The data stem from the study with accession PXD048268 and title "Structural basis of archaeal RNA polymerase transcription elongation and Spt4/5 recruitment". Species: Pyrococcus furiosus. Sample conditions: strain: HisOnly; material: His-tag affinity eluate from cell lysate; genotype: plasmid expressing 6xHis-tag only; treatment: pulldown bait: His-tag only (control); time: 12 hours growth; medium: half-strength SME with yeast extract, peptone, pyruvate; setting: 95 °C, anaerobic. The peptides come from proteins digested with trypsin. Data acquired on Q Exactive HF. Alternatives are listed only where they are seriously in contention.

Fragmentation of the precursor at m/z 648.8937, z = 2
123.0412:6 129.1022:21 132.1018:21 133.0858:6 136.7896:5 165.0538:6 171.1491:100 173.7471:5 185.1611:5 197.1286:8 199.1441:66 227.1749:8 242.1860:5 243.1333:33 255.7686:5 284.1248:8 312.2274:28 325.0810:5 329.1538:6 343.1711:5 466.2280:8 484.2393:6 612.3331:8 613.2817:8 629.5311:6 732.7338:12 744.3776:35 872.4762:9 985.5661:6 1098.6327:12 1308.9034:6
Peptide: VVILKPGESLEL - probable
Molecular formula: C60H105N13O18
Calculated mass: 1295.7701 Da
Explained intensity: 74%
Protein's organism: Pyrococcus furiosus
Order taken from the database: P6-E11
Peak assignments:
  171.1491 a2
  199.1441 b2
  744.3776 y7
  243.1333 y2-H2O
  312.2274 b3
  132.1018 y1
  1098.6327 y10
  872.4762 y8
  613.2817 int PGESLE
  227.1749 int IL
  284.1248 int PGE
  484.2393 int PGESL
  985.5661 y9
  242.1860 int LK